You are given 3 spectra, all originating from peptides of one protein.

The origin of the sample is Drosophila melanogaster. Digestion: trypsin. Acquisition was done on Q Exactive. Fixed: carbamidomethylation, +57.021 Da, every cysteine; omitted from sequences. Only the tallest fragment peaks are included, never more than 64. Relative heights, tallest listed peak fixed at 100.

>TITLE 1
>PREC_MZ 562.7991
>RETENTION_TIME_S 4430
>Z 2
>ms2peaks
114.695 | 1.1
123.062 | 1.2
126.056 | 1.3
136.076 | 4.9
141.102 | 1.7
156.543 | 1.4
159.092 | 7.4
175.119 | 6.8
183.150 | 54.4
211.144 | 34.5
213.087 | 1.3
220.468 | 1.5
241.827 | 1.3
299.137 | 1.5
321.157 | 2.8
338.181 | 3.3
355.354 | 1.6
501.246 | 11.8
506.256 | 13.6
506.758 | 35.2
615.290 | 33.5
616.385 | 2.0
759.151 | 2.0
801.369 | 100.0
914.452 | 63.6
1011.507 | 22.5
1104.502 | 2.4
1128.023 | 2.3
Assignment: LPLWNYYR (99%)
Labelled peaks: y(1) at 175.119, y(2) at 338.181, y(3) at 501.246, y(4) at 615.290, y(5) at 801.369, y(6) at 914.452, y(7) at 1011.507, y(7)^2 at 506.256, b(2) at 211.144, y(2)-17 at 321.157, a(2) at 183.150, imm. Y at 136.076, imm. W at 159.092

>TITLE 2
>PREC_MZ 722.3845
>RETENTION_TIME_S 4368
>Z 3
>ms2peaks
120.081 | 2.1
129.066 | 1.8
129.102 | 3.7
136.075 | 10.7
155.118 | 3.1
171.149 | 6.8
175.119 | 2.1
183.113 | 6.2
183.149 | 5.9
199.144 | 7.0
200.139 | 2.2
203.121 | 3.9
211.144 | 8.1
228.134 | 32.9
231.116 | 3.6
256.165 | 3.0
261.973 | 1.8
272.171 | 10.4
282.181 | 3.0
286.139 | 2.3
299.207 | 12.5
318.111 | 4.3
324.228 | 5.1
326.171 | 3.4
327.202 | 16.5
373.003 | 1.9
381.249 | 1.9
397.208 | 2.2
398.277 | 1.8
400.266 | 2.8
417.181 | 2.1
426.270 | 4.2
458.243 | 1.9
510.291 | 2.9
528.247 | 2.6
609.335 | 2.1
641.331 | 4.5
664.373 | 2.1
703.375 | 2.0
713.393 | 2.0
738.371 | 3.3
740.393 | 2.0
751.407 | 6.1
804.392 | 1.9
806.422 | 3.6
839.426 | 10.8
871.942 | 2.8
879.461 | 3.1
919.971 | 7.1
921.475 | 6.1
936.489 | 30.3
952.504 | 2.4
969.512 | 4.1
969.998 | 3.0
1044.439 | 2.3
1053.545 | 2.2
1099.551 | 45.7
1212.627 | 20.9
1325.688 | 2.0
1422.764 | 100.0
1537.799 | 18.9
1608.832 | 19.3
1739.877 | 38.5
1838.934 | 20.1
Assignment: AGVVVMADPLLYGQSTYKPR (99%)
Labelled peaks: y(1) at 175.119, y(2) at 272.171, y(3) at 400.266, y(5) at 664.373, y(6) at 751.407, y(7) at 879.461, y(8) at 936.489, y(9) at 1099.551, y(10) at 1212.627, y(12) at 1422.764, y(13) at 1537.799, y(14) at 1608.832, y(15) at 1739.877, y(16) at 1838.934, y(16)^2 at 919.971, y(17)^2 at 969.512, b(2) at 129.066, b(3) at 228.134, b(4) at 327.202, b(5) at 426.270, y(12)-17^2 at 703.375, a(3) at 200.139, a(4) at 299.207, a(5) at 398.277, internal VV-28 at 171.149, internal PL-28 at 183.149, internal VV at 199.144, internal VM-28 at 203.121, internal PL at 211.144, internal VM at 231.116, internal GVV at 256.165, internal MAD at 318.111, internal PLL at 324.228, internal DPL at 326.171, internal ADPL at 397.208, internal VMAD at 417.181, imm. Y at 136.075

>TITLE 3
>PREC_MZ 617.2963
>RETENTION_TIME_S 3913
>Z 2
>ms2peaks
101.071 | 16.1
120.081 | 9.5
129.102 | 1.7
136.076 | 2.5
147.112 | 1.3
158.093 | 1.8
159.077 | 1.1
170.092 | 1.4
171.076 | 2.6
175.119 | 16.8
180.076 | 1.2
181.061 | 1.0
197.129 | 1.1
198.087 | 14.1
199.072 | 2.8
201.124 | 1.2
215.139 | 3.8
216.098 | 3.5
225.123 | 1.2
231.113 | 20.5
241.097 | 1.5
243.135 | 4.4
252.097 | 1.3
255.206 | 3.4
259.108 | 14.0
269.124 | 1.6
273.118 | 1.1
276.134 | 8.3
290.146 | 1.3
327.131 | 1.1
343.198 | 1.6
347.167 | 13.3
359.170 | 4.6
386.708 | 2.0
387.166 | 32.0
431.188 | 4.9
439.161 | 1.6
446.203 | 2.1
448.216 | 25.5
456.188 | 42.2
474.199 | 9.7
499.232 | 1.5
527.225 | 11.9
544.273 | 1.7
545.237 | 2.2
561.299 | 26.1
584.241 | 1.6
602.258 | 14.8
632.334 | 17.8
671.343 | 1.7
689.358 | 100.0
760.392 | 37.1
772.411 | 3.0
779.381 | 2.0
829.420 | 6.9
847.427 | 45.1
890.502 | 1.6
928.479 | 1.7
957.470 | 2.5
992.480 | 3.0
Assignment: [Gln->pyro-Glu]-QFQSAGALTGDR (99%)
Labelled peaks: y(1) at 175.119, y(2) at 290.146, y(3) at 347.167, y(4) at 448.216, y(5) at 561.299, y(6) at 632.334, y(7) at 689.358, y(8) at 760.392, y(9) at 847.427, b(2) at 259.108, b(3) at 387.166, b(4) at 474.199, b(5) at 545.237, b(6) at 602.258, y(1)-17 at 158.093, y(2)-17 at 273.118, y(4)-17 at 431.188, y(5)-17 at 544.273, y(7)-18 at 671.343, y(9)-18 at 829.420, y(10)-18 at 957.470, b(2)-18 at 241.097, b(4)-18 at 456.188, b(5)-18 at 527.225, b(6)-18 at 584.241, a(2) at 231.113, a(3) at 359.170, a(4) at 446.203, internal SA at 159.077, internal LT-18 at 197.129, internal QS-18 at 198.087, internal LT at 215.139, internal QS at 216.098, internal FQ at 276.134, internal GALT at 343.198, imm. Q at 101.071, imm. F at 120.081

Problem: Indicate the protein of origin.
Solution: Cytosol aminopeptidase (S-Lap4, Q95R35).

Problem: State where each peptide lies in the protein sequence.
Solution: AGVVVMADPLLYGQSTYKPR (366-385), QFQSAGALTGDR (418-429), LPLWNYYR (433-440).

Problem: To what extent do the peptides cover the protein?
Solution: 8% coverage, from 40 of 524 residues.